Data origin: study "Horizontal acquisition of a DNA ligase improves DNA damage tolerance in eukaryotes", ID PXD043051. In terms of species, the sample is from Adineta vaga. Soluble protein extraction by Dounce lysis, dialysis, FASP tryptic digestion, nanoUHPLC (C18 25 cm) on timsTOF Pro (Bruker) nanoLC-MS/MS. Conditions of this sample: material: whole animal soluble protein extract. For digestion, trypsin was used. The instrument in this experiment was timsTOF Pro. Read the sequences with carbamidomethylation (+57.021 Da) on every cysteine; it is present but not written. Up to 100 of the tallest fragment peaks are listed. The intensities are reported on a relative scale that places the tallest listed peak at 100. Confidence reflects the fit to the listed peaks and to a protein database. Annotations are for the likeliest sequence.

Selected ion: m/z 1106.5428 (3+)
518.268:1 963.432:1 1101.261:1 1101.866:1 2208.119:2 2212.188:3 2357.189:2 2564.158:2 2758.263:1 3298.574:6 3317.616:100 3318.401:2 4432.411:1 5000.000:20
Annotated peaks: y4 at 518.27, y8 at 963.43, y20 at 2564.16, b18 at 2208.12, precursor at 3317.62
Call: EILTALISEHKLEQFEYYFGQMESQQR
Confidence in the match: 60%
Runners-up: nothing close